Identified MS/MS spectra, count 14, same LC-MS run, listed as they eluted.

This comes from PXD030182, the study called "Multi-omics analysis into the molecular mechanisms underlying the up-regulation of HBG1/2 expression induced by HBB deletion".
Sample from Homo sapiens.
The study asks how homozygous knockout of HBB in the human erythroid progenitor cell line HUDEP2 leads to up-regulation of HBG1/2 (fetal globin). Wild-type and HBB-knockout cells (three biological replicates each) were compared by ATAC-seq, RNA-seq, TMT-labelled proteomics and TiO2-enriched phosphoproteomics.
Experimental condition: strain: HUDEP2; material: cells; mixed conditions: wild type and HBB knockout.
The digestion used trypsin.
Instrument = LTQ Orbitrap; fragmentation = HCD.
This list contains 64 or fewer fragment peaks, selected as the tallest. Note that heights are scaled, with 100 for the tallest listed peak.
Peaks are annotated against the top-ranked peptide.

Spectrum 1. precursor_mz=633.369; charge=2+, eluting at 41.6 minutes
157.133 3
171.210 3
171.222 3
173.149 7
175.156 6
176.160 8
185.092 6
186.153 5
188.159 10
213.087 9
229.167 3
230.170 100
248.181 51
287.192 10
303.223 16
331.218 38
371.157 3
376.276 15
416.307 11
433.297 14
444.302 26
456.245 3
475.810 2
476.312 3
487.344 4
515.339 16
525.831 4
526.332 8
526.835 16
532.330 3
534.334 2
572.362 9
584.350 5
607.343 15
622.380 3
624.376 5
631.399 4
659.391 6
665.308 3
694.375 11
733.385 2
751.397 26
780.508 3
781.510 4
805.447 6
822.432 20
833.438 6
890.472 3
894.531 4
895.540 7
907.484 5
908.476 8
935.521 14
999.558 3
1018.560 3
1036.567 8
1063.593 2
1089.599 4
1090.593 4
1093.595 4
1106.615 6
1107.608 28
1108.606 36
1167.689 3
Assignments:
376.276 → y1 +K[+229.1629]
433.297 → y2 +G
607.343 → y3 +C[+71.0371]
694.375 → y4 +S
751.397 → y5 +G
822.432 → y6 +A
935.521 → y7 +L
331.218 → b1 +[+229.1629]-T
444.302 → b2 +L
515.339 → b3 +A
572.362 → b4 +G
659.391 → b5 +S
833.438 → b6 +C[+71.0371]
733.385 → y5-H2O
303.223 → a1
416.307 → a2
487.344 → a3
631.399 → a5
805.447 → a6
230.170 → intact tag
Leading candidate: [+229.1629]-TLAGSC[+71.0371]GK[+229.1629] (90%)
Measured neutral mass: 1264.723 Da

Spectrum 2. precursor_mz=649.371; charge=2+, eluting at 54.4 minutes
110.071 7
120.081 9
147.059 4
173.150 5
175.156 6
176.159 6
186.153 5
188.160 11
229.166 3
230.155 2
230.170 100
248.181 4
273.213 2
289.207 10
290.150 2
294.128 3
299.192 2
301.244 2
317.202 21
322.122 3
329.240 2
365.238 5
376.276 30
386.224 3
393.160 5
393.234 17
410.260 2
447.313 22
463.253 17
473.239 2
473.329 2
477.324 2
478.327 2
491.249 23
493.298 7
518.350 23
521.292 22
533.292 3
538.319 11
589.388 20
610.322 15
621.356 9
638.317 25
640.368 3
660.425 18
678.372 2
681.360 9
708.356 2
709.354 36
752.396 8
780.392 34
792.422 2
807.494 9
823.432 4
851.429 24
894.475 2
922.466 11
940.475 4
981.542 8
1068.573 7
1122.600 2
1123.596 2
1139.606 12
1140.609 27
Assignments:
376.276 → y1 +K[+229.1629]
447.313 → y2 +A
518.350 → y3 +A
589.388 → y4 +A
660.425 → y5 +A
807.494 → y6 +F
981.542 → y7 +C[+71.0371]
317.202 → b1 +[+229.1629]-S
491.249 → b2 +C[+71.0371]
638.317 → b3 +F
709.354 → b4 +A
780.392 → b5 +A
851.429 → b6 +A
922.466 → b7 +A
473.239 → b2-H2O
289.207 → a1
463.253 → a2
610.322 → a3
681.360 → a4
752.396 → a5
823.432 → a6
894.475 → a7
640.368 → precursor-H2O++
290.150 → int(FAA)
294.128 → int(C[+71.0371]F-CO)
322.122 → int(C[+71.0371]F)
393.160 → int(C[+71.0371]FA)
120.081 → imm(F)
230.170 → intact tag
Leading candidate: [+229.1629]-SC[+71.0371]FAAAAK[+229.1629] (90%)
Measured neutral mass: 1296.727 Da

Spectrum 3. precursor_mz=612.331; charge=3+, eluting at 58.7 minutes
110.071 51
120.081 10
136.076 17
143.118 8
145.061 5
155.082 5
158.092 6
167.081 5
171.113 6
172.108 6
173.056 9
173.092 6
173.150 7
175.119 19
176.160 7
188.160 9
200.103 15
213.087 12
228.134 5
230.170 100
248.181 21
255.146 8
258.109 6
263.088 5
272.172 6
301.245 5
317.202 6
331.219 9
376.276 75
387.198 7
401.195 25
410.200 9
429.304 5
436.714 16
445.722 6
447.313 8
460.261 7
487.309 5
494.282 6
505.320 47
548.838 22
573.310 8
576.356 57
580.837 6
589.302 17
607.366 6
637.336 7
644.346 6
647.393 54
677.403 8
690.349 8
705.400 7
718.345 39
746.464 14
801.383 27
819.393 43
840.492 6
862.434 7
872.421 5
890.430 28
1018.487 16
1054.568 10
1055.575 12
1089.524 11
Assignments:
376.276 → y1 +K(+229.16)
505.320 → y2 +E
576.356 → y3 +A
647.393 → y4 +A
746.464 → y5 +V
331.219 → b1 +(+229.16)-T
460.261 → b2 +E
589.302 → b3 +E
718.345 → b4 +E
819.393 → b5 +T
890.430 → b6 +A
1018.487 → b7 +Q
1089.524 → b8 +A
487.309 → y2-H2O
801.383 → b5-H2O
872.421 → b6-H2O
690.349 → a4
862.434 → a6
143.118 → int(AV-CO)
155.082 → int(TA-H2O)
171.113 → int(AV)
172.108 → int(AQ-CO)
173.092 → int(TA)
200.103 → int(AQ)
230.170 → intact tag
Leading candidate: (+229.16)-TEEETAQAVAAEK(+229.16) (99%)
Measured neutral mass: 1833.971 Da

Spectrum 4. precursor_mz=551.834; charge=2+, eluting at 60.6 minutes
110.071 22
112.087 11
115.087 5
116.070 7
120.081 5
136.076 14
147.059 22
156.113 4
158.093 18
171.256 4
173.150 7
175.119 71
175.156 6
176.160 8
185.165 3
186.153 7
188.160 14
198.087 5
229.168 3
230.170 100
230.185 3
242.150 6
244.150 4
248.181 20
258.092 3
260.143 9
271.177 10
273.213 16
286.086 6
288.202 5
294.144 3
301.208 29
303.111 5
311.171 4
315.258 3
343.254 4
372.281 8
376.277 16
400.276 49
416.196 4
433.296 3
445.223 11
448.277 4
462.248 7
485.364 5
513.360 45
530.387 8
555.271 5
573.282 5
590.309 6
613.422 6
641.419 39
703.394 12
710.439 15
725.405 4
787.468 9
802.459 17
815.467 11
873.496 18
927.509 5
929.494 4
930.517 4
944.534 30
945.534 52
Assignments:
175.119 → y1 +R
288.202 → y2 +L
462.248 → y3 +C[+71.0371]
590.309 → y4 +Q
703.394 → y5 +I
802.459 → y6 +V
301.208 → b1 +[+229.1629]-A
400.276 → b2 +V
513.360 → b3 +I
641.419 → b4 +Q
815.467 → b5 +C[+71.0371]
158.093 → y1-NH3
271.177 → y2-NH3
445.223 → y3-NH3
573.282 → y4-NH3
273.213 → a1
372.281 → a2
485.364 → a3
613.422 → a4
787.468 → a5
242.150 → int(IQ)
303.111 → int(QC[+71.0371])
416.196 → int(IQC[+71.0371])
112.087 → imm(R-NH3)
230.170 → intact tag
Leading candidate: [+229.1629]-AVIQC[+71.0371]LR (90%)
Measured neutral mass: 1101.653 Da

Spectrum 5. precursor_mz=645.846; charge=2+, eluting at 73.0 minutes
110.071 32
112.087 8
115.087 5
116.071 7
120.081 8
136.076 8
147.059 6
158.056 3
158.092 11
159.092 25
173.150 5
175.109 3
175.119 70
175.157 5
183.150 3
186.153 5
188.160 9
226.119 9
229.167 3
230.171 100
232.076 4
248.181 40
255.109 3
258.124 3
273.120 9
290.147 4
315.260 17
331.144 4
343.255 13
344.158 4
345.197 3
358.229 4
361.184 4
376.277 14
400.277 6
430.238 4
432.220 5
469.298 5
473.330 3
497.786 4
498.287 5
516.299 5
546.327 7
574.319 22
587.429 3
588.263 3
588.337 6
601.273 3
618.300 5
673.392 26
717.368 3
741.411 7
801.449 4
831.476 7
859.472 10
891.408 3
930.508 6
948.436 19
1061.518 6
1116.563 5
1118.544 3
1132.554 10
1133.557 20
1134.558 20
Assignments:
175.119 → y1 +R
290.147 → y2 +D
361.184 → y3 +A
432.220 → y4 +A
618.300 → y5 +W
717.368 → y6 +V
891.408 → y7 +C[+71.0371]
948.436 → y8 +G
343.255 → b1 +[+229.1629]-I
400.277 → b2 +G
574.319 → b3 +C[+71.0371]
673.392 → b4 +V
859.472 → b5 +W
930.508 → b6 +A
1116.563 → b8 +AD
158.092 → y1-NH3
273.120 → y2-NH3
344.158 → y3-NH3
601.273 → y5-NH3
315.260 → a1
546.327 → a3
831.476 → a5
232.076 → int(GC[+71.0371])
258.124 → int(WA)
331.144 → int(GC[+71.0371]V)
112.087 → imm(R-NH3)
159.092 → imm(W)
230.171 → intact tag
Leading candidate: [+229.1629]-IGC[+71.0371]VWAADR (90%)
Measured neutral mass: 1289.677 Da

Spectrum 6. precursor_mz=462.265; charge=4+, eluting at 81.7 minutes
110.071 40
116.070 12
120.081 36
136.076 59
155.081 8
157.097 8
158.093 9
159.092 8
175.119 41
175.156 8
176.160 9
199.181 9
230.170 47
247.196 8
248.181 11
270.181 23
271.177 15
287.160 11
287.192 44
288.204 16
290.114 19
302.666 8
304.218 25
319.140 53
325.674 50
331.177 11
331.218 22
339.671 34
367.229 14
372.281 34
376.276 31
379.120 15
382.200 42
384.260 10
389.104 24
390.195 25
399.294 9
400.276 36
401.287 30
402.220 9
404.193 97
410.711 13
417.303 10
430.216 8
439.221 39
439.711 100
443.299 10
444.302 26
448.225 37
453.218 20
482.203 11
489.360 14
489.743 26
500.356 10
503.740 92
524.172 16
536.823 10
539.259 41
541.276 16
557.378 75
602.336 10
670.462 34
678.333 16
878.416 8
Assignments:
175.119 → y1 +R
288.204 → y2 +L
401.287 → y3 +L
500.356 → y4 +V
557.378 → y5 +G
670.462 → y6 +L
367.229 → b1 +[+229.1629]-H
541.276 → b2 +C[+71.0371]
678.333 → b3 +H
339.671 → b3++
404.193 → b4++ +E
878.416 → b5 +A
439.711 → b5++
503.740 → b6++ +Q
539.259 → b7++ +A
158.093 → y1-NH3
271.177 → y2-NH3
384.260 → y3-NH3
157.097 → int(GV)
270.181 → int(VLG)
110.071 → imm(H)
230.170 → intact tag
Leading candidate: [+229.1629]-HC[+71.0371]HEAQAVLGVLLR (90%)
Measured neutral mass: 1845.031 Da

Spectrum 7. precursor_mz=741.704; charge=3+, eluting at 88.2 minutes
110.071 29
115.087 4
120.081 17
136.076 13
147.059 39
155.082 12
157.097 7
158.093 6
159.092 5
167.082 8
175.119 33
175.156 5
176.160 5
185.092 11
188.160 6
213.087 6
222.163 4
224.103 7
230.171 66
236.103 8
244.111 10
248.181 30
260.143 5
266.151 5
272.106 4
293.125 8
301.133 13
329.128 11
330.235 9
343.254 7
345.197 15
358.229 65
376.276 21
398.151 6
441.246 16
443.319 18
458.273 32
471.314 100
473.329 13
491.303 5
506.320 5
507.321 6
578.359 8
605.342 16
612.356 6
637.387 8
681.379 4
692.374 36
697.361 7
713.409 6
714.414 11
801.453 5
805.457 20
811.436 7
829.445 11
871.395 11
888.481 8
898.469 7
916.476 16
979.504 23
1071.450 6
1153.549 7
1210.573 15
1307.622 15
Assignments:
175.119 → y1 +R
458.273 → y4 +PSV
605.342 → y5 +F
692.374 → y6 +S
805.457 → y7 +L
979.504 → y8 +C[+71.0371]
1153.549 → y9 +C[+71.0371]
1210.573 → y10 +G
1307.622 → y11 +P
358.229 → b1 +[+229.1629]-Q
471.314 → b2 +I
829.445 → b5 +PC[+71.0371]S
916.476 → b6 +S
158.093 → y1-NH3
441.246 → y4-NH3
811.436 → b5-H2O
898.469 → b6-H2O
330.235 → a1
443.319 → a2
801.453 → a5
888.481 → a6
155.082 → int(PG)
157.097 → int(SP-CO)
167.082 → int(SP-H2O)
185.092 → int(SP)
244.111 → int(PC[+71.0371]-CO)
272.106 → int(PC[+71.0371])
329.128 → int(PGC[+71.0371])
120.081 → imm(F)
230.171 → intact tag
Leading candidate: [+229.1629]-QIPC[+71.0371]SSPGC[+71.0371]C[+71.0371]LSFPSVR (90%)
Measured neutral mass: 2222.090 Da

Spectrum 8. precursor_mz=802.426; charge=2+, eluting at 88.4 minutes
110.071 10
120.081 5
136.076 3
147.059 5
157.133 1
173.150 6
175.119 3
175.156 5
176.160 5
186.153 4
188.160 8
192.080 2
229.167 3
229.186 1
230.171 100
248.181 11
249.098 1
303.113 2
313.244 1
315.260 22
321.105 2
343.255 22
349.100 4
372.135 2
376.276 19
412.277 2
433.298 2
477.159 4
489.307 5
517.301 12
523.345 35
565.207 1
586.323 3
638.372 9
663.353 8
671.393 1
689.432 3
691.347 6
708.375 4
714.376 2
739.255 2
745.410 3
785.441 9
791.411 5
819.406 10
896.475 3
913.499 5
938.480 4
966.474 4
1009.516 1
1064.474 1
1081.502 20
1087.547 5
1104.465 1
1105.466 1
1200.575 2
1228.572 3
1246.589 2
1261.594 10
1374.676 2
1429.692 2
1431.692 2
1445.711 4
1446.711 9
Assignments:
376.276 → y1 +K[+229.1629]
523.345 → y2 +F
638.372 → y3 +D
785.441 → y4 +F
913.499 → y5 +Q
1087.547 → y6 +C[+71.0371]
1261.594 → y7 +C[+71.0371]
343.255 → b1 +[+229.1629]-I
517.301 → b2 +C[+71.0371]
691.347 → b3 +C[+71.0371]
819.406 → b4 +Q
966.474 → b5 +F
1081.502 → b6 +D
1228.572 → b7 +F
896.475 → y5-NH3
1064.474 → b6-NH3
315.260 → a1
489.307 → a2
663.353 → a3
791.411 → a4
938.480 → a5
1200.575 → a7
303.113 → int(C[+71.0371]Q)
321.105 → int(C[+71.0371]C[+71.0371]-CO)
349.100 → int(C[+71.0371]C[+71.0371])
477.159 → int(C[+71.0371]C[+71.0371]Q)
565.207 → int(C[+71.0371]QFD)
120.081 → imm(F)
230.171 → intact tag
Leading candidate: [+229.1629]-IC[+71.0371]C[+71.0371]QFDFK[+229.1629] (90%)
Measured neutral mass: 1602.837 Da

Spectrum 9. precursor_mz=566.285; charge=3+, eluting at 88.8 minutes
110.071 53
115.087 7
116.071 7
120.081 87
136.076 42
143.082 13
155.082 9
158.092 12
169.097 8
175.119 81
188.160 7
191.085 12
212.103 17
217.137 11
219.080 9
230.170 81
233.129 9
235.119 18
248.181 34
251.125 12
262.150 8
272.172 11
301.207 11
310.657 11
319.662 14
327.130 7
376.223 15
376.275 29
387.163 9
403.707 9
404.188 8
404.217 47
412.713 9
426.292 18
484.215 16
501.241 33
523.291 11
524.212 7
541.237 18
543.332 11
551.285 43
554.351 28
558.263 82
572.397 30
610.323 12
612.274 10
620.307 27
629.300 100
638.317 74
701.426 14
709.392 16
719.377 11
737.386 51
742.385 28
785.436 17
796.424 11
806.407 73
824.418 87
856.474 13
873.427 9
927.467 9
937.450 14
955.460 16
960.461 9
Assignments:
175.119 → y1 +R
404.188 → y3 +ND
501.241 → y4 +P
251.125 → y4++
558.263 → y5 +G
629.300 → y6 +A
742.385 → y7 +L
873.427 → y8 +M
960.461 → y9 +S
404.217 → b1 +[+229.1629]-C[+71.0371]
551.285 → b2 +F
638.317 → b3 +S
737.386 → b4 +V
824.418 → b5 +S
955.460 → b6 +M
158.092 → y1-NH3
387.163 → y3-NH3
484.215 → y4-NH3
541.237 → y5-NH3
612.274 → y6-NH3
620.307 → b3-H2O
719.377 → b4-H2O
806.407 → b5-H2O
937.450 → b6-H2O
376.223 → a1
523.291 → a2
610.323 → a3
709.392 → a4
796.424 → a5
927.467 → a6
155.082 → int(GP)
191.085 → int(SM-CO)
212.103 → int(PN)
219.080 → int(SM)
327.130 → int(PND)
120.081 → imm(F)
230.170 → intact tag
Leading candidate: [+229.1629]-C[+71.0371]FSVSMLAGPNDR (90%)
Measured neutral mass: 1695.833 Da

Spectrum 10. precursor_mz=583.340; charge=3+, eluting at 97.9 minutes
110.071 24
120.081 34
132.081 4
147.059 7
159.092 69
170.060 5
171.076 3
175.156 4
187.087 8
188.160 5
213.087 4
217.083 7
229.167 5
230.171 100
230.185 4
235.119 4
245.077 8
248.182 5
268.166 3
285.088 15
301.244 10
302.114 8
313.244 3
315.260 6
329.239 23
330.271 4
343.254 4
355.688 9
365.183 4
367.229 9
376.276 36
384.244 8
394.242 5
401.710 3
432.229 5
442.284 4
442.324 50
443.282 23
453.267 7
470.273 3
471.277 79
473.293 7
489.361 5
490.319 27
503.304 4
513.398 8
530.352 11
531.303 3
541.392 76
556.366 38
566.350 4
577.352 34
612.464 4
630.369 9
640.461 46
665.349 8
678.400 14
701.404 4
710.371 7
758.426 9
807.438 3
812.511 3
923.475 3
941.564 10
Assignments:
376.276 → y1 +K(+229.16)
490.319 → y2 +N
577.352 → y3 +S
678.400 → y4 +T
807.438 → y5 +E
329.239 → b1 +(+229.16)-V
442.324 → b2 +L
541.392 → b3 +V
640.461 → b4 +V
941.564 → b6 +WD
473.293 → y2-NH3
301.244 → a1
513.398 → a3
612.464 → a4
217.083 → int(DE-CO)
245.077 → int(DE)
302.114 → int(WD)
159.092 → imm(W)
230.171 → intact tag
Leading candidate: (+229.16)-VLVVWDETSNK(+229.16) (99%)
Measured neutral mass: 1746.998 Da

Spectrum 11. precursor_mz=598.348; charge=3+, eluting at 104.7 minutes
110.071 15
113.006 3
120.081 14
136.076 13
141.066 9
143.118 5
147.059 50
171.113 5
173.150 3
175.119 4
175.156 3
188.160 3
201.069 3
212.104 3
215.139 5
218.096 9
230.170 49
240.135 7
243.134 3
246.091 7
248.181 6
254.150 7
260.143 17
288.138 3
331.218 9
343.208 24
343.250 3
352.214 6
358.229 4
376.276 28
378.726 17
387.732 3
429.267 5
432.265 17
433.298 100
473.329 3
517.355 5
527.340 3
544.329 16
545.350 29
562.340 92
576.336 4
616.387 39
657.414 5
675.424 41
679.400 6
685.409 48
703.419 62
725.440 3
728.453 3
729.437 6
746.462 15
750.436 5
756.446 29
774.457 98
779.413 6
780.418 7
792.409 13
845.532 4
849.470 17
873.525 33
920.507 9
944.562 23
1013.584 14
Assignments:
376.276 → y1 +K[+229.1629]
433.298 → y2 +G
562.340 → y3 +E
675.424 → y4 +L
849.470 → y5 +C[+71.0371]
920.507 → y6 +A
331.218 → b1 +[+229.1629]-T
432.265 → b2 +T
545.350 → b3 +L
616.387 → b4 +A
703.419 → b5 +S
774.457 → b6 +A
873.525 → b7 +V
944.562 → b8 +A
544.329 → y3-H2O
657.414 → y4-H2O
527.340 → b3-H2O
685.409 → b5-H2O
756.446 → b6-H2O
517.355 → a3
746.462 → a6
845.532 → a7
143.118 → int(AV-CO)
171.113 → int(AV)
215.139 → int(TL)
218.096 → int(AC[+71.0371]-CO)
243.134 → int(LE)
246.091 → int(AC[+71.0371])
260.143 → int(C[+71.0371]L-CO)
288.138 → int(C[+71.0371]L)
230.170 → intact tag
Leading candidate: [+229.1629]-TTLASAVAC[+71.0371]LEGK[+229.1629] (90%)
Measured neutral mass: 1792.022 Da

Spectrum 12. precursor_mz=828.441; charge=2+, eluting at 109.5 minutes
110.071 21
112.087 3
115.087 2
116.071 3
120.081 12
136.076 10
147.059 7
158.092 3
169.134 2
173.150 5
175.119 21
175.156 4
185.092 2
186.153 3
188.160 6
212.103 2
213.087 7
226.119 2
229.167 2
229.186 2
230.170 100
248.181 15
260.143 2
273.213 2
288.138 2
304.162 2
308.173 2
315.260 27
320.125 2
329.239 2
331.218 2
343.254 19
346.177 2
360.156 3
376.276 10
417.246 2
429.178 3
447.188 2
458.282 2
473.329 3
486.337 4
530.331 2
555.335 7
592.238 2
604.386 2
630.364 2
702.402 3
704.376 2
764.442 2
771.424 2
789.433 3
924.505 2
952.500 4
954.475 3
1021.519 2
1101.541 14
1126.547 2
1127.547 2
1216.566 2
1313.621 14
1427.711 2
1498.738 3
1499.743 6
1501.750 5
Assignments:
175.119 → y1 +R
304.162 → y2 +E
417.246 → y3 +L
530.331 → y4 +I
704.376 → y5 +C[+71.0371]
954.475 → y7 +SY
1101.541 → y8 +F
1216.566 → y9 +D
1313.621 → y10 +P
343.254 → b1 +[+229.1629]-L
555.335 → b3 +PD
702.402 → b4 +F
789.433 → b5 +S
952.500 → b6 +Y
1126.547 → b7 +C[+71.0371]
158.092 → y1-NH3
771.424 → b5-H2O
315.260 → a1
924.505 → a6
360.156 → int(PDF)
447.188 → int(PDFS)
112.087 → imm(R-NH3)
120.081 → imm(F)
136.076 → imm(Y)
230.170 → intact tag
1127.547 → b7 M+1
Leading candidate: [+229.1629]-LPDFSYC[+71.0371]ILER (90%)
Measured neutral mass: 1654.867 Da

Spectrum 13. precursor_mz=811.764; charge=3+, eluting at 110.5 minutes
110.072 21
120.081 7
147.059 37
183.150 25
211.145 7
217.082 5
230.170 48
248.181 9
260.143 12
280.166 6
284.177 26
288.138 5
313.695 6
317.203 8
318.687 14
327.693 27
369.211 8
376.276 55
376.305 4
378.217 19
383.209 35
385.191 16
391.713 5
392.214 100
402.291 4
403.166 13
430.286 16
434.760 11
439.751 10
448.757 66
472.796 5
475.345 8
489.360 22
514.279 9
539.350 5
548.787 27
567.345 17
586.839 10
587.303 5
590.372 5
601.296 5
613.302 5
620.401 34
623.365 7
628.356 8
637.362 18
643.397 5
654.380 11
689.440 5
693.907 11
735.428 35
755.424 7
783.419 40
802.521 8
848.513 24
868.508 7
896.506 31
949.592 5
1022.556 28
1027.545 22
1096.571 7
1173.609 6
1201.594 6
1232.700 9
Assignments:
376.276 → y1 +K[+229.1629]
489.360 → y2 +L
620.401 → y3 +M
735.428 → y4 +D
848.513 → y5 +L
1022.556 → y6 +C[+71.0371]
1232.700 → y8 +PI
317.203 → b1 +[+229.1629]-S
430.286 → b2 +L
567.345 → b3 +H
284.177 → b3++
654.380 → b4 +S
327.693 → b4++
783.419 → b5 +E
392.214 → b5++
896.506 → b6 +L
448.757 → b6++
1027.545 → b7 +M
514.279 → b7++
1201.594 → b8 +C[+71.0371]
601.296 → b8++
318.687 → b4-H2O++
383.209 → b5-H2O++
439.751 → b6-H2O++
402.291 → a2
539.350 → a3
755.424 → a5
868.508 → a6
183.150 → int(PI-CO)
211.145 → int(PI)
217.082 → int(SE)
260.143 → int(IC[+71.0371]-CO)
288.138 → int(IC[+71.0371])
385.191 → int(C[+71.0371]PI)
403.166 → int(C[+71.0371]LD)
613.302 → int(PIC[+71.0371]LD)
110.072 → imm(H)
230.170 → intact tag
Leading candidate: [+229.1629]-SLHSELMC[+71.0371]PIC[+71.0371]LDMLK[+229.1629] (90%)
Measured neutral mass: 2432.270 Da

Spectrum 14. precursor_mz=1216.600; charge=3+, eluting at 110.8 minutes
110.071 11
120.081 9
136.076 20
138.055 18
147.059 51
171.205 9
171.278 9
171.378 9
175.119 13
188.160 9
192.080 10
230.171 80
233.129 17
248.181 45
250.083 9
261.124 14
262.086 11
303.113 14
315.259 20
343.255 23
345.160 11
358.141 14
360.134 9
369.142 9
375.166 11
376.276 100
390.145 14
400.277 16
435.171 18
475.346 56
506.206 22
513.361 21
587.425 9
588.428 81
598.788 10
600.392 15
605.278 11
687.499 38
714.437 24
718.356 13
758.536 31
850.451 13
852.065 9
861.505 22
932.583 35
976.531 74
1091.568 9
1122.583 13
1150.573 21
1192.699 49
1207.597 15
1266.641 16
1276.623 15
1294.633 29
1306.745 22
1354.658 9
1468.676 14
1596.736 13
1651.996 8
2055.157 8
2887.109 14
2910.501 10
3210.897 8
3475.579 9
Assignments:
376.276 → y1 +K[+229.1629]
475.346 → y2 +V
588.428 → y3 +L
687.499 → y4 +V
758.536 → y5 +A
932.583 → y6 +C[+71.0371]
1192.699 → y8 +PY
1306.745 → y9 +N
343.255 → b1 +[+229.1629]-I
400.277 → b2 +G
513.361 → b3 +L
600.392 → b4 +S
714.437 → b5 +N
861.505 → b6 +F
976.531 → b7 +D
1150.573 → b8 +C[+71.0371]
1207.597 → b9 +G
1294.633 → b10 +S
1468.676 → b11 +C[+71.0371]
1596.736 → b12 +Q
1276.623 → b10-H2O
315.259 → a1
1122.583 → a8
1266.641 → a10
233.129 → int(PY-CO)
261.124 → int(PY)
262.086 → int(SC[+71.0371])
303.113 → int(C[+71.0371]Q)
345.160 → int(C[+71.0371]AV)
360.134 → int(C[+71.0371]QG)
375.166 → int(NPY)
390.145 → int(SC[+71.0371]Q)
435.171 → int(PYC[+71.0371])
506.206 → int(PYC[+71.0371]A)
605.278 → int(PYC[+71.0371]AV)
718.356 → int(PYC[+71.0371]AVL)
120.081 → imm(F)
136.076 → imm(Y)
230.171 → intact tag
Leading candidate: [+229.1629]-IGLSNFDC[+71.0371]GSC[+71.0371]QSC[+71.0371]QGEAVNPYC[+71.0371]AVLVK[+229.1629] (90%)
Measured neutral mass: 3646.778 Da